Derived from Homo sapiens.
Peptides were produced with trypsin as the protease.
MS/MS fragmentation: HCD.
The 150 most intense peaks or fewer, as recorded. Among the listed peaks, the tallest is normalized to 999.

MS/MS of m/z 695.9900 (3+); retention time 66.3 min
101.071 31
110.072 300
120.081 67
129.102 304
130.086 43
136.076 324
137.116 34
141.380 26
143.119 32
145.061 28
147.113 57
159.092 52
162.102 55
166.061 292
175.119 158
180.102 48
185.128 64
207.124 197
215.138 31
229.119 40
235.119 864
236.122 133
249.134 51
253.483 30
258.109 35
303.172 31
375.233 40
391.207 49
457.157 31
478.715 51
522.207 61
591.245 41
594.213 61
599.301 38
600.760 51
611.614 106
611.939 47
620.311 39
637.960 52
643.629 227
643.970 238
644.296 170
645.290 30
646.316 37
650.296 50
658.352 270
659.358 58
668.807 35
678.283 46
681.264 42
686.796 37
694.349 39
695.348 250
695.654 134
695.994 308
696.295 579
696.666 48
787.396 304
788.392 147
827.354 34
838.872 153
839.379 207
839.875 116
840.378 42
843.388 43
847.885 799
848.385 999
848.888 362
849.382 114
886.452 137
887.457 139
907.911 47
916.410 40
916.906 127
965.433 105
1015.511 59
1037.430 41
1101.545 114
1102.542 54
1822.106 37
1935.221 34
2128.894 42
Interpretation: GVPHPEDDHSQ(+0.98)VEGPESLR
P(correct): 98%
Calculated monoisotopic mass: 2084.9399 Da
Order not shown by the fragments: G1-V2, P5-D8, H9-S10, G14-E16, S17-L18
Peaks accounted for: 848.385 = y15^2, 235.119 = internal PH, 848.888 = y15^2 isotope, 787.396 = y7, 129.102 = a2, 110.072 = H immonium, 658.352 = y6, 839.379 = y15-18^2, 207.124 = internal PH-28, 175.119 = y1, 887.457 = y8 isotope, 886.452 = y8, 236.122 = internal PH isotope, 916.906 = y16^2, 839.875 = y15-18^2 isotope, 849.382 = y15^2 2nd isotope, 965.433 = y17^2, 594.213 = internal PEDDH, 1015.511 = y9, 659.358 = y6 isotope, 600.760 = b11^2, 650.296 = b12^2, 391.207 = b4, 907.911 = y16-18^2, 840.378 = y15-18^2 2nd isotope, 375.233 = y3, 229.119 = internal Q(+0.98)V, 620.311 = y11^2, 599.301 = b6-18, 668.807 = y12-18^2, 457.157 = internal PEDD